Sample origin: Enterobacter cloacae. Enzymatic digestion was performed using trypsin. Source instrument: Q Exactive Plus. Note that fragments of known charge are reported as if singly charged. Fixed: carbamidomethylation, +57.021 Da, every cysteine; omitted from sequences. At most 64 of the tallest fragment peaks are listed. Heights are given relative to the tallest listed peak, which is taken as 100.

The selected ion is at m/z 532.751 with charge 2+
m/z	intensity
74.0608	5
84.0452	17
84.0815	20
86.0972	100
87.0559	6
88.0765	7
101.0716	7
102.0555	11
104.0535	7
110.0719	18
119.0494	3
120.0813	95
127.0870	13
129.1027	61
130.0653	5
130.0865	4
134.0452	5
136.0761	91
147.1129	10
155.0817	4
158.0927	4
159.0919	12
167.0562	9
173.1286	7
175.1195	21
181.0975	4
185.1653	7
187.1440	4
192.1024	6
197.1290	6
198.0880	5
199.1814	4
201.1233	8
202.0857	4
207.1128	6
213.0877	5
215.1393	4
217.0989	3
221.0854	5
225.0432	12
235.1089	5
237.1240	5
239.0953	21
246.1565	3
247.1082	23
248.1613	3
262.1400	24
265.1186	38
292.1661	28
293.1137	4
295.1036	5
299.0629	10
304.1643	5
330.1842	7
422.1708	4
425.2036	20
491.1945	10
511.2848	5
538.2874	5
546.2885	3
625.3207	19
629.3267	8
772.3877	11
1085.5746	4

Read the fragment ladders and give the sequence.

Precursor neutral mass is 1063.487 Da (m/z 532.751, charge state 2+).

y-ion series, C-terminus onward, starting at 19.018 (water plus a proton):
y1 134.0452: +115.0274 = D
y2 262.1400: +128.0948 = K
y3 425.2036: +163.0636 = Y
y4 538.2874: +113.0838 = L/I
y5 625.3207: +87.0333 = S
y6 772.3877: +147.0670 = F
What remains between the final y ion and the whole peptide (MH+)? 292.11 = a gap that fits E + Y (order open)

Result: [292.11 Da]FSLYKD, incomplete where a mass is shown. L = Leu or Ile.

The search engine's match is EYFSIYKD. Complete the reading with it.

292.11 Da is EY, whose residues add up to 292.106.
Whole peptide: calculated 1063.486 Da, measured 1063.487.

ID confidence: confident, 99%
Annotation: 134.0452 -> y1, 262.1400 -> y2, 425.2036 -> y3, 538.2874 -> y4, 625.3207 -> y5, 772.3877 -> y6, 293.1137 -> b2, 422.1708 -> b3-H2O, 102.0555 -> a1, 265.1186 -> a2, 173.1286 -> internal SI-CO, 201.1233 -> internal SI, 207.1128 -> internal FS-CO, 217.0989 -> internal FS-H2O, 235.1089 -> internal FS, 292.1661 -> internal YK, 84.0452 -> imm. E-H2O, 84.0815 -> imm. K-NH3, 86.0972 -> imm. L/I, 120.0813 -> imm. F, 136.0761 -> imm. Y